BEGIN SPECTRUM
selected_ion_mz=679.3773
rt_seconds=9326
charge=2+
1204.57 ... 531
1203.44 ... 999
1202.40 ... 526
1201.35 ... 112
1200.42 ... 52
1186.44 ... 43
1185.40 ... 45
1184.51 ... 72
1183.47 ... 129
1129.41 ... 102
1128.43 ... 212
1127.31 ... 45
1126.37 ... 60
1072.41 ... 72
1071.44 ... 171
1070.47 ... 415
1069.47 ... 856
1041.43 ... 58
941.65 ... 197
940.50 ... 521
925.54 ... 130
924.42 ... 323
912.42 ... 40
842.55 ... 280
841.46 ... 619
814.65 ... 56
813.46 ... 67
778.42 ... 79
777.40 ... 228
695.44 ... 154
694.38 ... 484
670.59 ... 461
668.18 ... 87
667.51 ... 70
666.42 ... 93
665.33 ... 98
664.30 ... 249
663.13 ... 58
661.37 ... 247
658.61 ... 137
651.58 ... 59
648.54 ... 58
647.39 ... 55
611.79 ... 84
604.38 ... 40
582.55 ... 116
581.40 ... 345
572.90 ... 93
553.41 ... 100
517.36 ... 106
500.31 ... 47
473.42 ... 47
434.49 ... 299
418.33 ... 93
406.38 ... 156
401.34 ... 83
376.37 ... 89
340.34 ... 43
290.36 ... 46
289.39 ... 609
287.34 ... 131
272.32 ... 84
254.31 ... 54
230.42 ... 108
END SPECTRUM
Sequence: [TMT6plex]-GFFLFVEGGR (0.99)
Mods: a TMT 6/10/11-plex tag on the N-terminus
Theoretical neutral mass: 1356.7393 Da
Error: +0.5 ppm
Intensity explained: 59%
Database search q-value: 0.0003
Neutral mass: 1356.740 Da
Residues whose order the peaks leave open: none
Explained peaks: 287.34 [b1+], 289.39 [y3+], 406.38 [a2+], 418.33 [y4+], 500.31 [y5-NH3+], 517.36 [y5+], 553.41 [a3+], 581.40 [b3+], 582.55 [b3+ iso1], 647.39 [y6-NH3+], 664.30 [y6+], 665.33 [y6+ iso1], 670.59 [p-H2O++], 694.38 [b4+], 695.44 [b4+ iso1], 777.40 [y7+], 778.42 [y7+ iso1], 813.46 [a5+], 841.46 [b5+], 842.55 [b5+ iso1], 924.42 [y8+], 925.54 [y8+ iso1], 940.50 [b6+], 941.65 [b6+ iso1], 1069.47 [b7+], 1070.47 [b7+ iso1], 1183.47 [b9+], 1184.51 [b9+ iso1]

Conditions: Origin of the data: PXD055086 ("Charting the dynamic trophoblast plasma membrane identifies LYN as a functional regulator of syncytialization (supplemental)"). Source organism: Homo sapiens. Sample conditions: extract: streptavidin enrichment of proximity-biotinylated plasma membrane proteins. The digesting enzyme was trypsin. Mass spectrometer Orbitrap Fusion Lumos, fragmentation CID. MS2 resolution: low (0.5 m/z tolerance).